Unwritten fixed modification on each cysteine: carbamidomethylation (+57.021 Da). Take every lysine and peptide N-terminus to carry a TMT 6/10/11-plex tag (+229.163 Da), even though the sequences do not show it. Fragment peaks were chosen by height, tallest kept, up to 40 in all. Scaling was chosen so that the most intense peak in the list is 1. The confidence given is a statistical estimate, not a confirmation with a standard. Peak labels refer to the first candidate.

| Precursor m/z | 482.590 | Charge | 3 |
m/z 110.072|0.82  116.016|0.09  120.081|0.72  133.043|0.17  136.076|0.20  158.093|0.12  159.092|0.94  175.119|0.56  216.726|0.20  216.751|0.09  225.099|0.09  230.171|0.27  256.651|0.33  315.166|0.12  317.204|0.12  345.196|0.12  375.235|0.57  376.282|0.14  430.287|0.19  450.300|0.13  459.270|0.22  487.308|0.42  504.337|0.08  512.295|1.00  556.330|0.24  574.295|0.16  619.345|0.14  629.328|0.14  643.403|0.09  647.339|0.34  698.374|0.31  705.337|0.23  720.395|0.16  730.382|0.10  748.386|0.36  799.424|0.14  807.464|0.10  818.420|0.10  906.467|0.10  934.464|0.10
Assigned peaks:
* 175.119 = y1
* 375.235 = y3
* 512.295 = y4
* 256.651 = y4^2
* 698.374 = y5
* 799.424 = y6
* 317.204 = b1
* 430.287 = b2
* 487.308 = b3
* 647.339 = b4
* 748.386 = b5
* 934.464 = b6
* 158.093 = y1-NH3
* 629.328 = b4-H2O
* 730.382 = b5-H2O
* 619.345 = a4
* 720.395 = a5
* 906.467 = a6
* 225.099 = internal HS
* 110.072 = H immonium
* 133.043 = C(cam) immonium
* 159.092 = W immonium
* 230.171 = cleaved tag
Suggested sequence: SLGCTWHSLR, 99%
Modifications: only the fixed ones; Calculated mass: 1444.7448 Da; Intensity explained: 71%; Protein: Interferon-inducible double-stranded RNA-dependent protein kinase activator A (Prkra, Q4V8C7); Measured neutral mass: 1444.748 Da; Termini: one end was not made by the enzyme

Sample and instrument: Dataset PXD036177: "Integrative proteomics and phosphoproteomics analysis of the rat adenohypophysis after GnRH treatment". Sample: Rattus norvegicus. Sample details: material: adenohypophysis; multiplexed conditions: negative control and GnRH (gonadorelin) treated. enzyme=trypsin. Instrument: Q Exactive HF (fragmentation by HCD).